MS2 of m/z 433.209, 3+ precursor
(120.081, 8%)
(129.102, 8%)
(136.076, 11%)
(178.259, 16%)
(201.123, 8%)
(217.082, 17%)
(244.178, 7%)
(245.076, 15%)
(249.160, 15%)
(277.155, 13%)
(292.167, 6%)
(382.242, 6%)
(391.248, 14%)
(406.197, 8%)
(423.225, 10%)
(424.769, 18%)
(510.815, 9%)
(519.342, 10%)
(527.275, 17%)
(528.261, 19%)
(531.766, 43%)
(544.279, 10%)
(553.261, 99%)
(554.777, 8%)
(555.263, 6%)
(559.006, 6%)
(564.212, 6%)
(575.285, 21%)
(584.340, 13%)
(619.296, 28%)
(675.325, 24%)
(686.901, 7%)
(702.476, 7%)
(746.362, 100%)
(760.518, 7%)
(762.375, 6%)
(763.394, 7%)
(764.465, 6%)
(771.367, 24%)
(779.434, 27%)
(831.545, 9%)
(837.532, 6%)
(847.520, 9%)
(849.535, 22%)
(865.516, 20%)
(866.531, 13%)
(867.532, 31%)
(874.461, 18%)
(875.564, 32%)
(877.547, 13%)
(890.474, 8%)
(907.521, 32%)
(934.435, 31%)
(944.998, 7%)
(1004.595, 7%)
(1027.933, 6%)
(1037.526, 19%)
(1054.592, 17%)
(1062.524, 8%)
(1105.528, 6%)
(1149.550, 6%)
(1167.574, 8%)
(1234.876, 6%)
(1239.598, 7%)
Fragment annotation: 120.081 imm. F; 136.076 imm. Y; 217.082 a2; 245.076 b2; 292.167 internal YK; 527.275 y8²⁺; 528.261 z4; 531.766 c8²⁺; 544.279 y4; 553.261 c4; 575.285 c9²⁺; 675.325 z5; 746.362 z6; 762.375 y6; 771.367 c6; 874.461 z7; 890.474 y7; 934.435 c7; 1037.526 z8; 1062.524 c8; 1149.550 c9; 1167.574 z9+H
Likeliest peptide: DEYKAFYKSF
Estimated confidence: firm, 99%
Molecular formula: C63H84N12O18
Explained intensity: 50%
Bonds covered: 8 of 9
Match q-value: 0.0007
Species: Homo sapiens
Observed mass: 1296.605 Da

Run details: Sample from Homo sapiens. Conditions of this sample: clinical group: acute myeloid leukemia; extract: HLA-bound peptides (immunoprecipitation). The peptides were analyzed without enzymatic digestion. Which fragmentation method? EThcD.